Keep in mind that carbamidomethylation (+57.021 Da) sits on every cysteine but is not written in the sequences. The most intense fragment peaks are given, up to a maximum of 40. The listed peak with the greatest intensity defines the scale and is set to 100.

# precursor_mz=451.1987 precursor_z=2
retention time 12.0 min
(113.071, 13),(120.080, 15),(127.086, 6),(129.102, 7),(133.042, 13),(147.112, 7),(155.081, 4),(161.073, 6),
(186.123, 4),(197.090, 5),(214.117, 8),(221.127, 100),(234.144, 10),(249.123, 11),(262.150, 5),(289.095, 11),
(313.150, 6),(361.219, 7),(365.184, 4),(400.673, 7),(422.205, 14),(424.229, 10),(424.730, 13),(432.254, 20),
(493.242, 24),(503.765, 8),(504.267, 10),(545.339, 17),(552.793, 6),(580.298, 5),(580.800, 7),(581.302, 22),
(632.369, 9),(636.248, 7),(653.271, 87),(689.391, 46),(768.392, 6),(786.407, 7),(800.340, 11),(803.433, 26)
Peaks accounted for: 147.11 y1, 234.14 y2, 365.18 y3, 422.21 y4, 493.24 y5, 653.27 y6, 800.34 y7, 400.67 y7++, 249.12 b2, 129.10 y1-H2O, 636.25 y6-NH3, 221.13 a2, 289.10 internal CAG, 120.08 Imm-F, 133.04 Imm-C(cam)
Top hit: TFCAGMSK, 99%
Formula: C37H60N10O12S2 | Calculated monoisotopic mass: 900.3834 Da | Cleavages seen: 7 of 7 | Protein match: Haptoglobin (HP, P00738) | Residues: 338-345 | Organism: Homo sapiens | Measured neutral mass: 900.383 Da | Order not shown by the fragments: none

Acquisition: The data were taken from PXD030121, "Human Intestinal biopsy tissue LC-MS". Source organism: Homo sapiens. Sample conditions: material: colon biopsy tissue; clinical group: severe ulcerative colitis; treatment: none (no infliximab history). The digest was prepared with trypsin. Acquisition: HCD on Orbitrap Exploris 480.